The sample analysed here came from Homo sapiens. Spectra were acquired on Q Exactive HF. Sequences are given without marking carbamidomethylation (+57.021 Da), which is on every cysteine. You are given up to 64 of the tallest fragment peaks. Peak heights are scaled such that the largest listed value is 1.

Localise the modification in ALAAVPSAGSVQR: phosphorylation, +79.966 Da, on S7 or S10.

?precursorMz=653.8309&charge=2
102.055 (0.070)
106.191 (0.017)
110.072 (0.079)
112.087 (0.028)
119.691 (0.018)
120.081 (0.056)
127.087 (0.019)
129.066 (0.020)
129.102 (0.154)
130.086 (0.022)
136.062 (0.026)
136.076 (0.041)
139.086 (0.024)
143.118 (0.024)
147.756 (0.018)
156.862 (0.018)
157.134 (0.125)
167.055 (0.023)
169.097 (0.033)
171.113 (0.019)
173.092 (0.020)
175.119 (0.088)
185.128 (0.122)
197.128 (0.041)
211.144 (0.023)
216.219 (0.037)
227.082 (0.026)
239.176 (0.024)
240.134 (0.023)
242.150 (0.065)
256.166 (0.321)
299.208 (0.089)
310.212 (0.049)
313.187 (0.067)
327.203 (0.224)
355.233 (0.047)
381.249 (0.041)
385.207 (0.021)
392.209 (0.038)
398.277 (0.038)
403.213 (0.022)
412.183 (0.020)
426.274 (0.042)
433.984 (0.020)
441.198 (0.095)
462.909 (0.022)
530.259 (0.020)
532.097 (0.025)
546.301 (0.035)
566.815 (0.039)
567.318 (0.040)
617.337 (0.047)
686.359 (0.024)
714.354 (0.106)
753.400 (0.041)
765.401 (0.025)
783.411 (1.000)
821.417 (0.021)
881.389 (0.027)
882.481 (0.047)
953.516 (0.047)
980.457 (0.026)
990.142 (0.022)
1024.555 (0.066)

It is on S7, making the peptide ALAAVPS[Phospho]AGSVQR. y5 at 546.301 and y6 at 617.337 can be matched with the modification on S7, but not with it on S10.

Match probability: 99%
Fragment ions: 175.119 [y1]; 546.301 [y5]; 617.337 [y6]; 881.389 [y8]; 441.198 [y8^2]; 980.457 [y9]; 185.128 [b2]; 256.166 [b3]; 327.203 [b4]; 426.274 [b5]; 686.359 [y7-H3PO4]; 783.411 [y8-H3PO4]; 392.209 [y8-H3PO4^2]; 882.481 [y9-H3PO4]; 953.516 [y10-H3PO4]; 1024.555 [y11-H3PO4]; 157.134 [a2]; 299.208 [a4]; 398.277 [a5]; 129.066 [internal-AG]; 143.118 [internal-AV-CO]; 171.113 [internal-AV]; 197.128 [internal-VP]; 242.150 [internal-AAV]; 355.233 [internal-LAAV]; 112.087 [immonium R-NH3]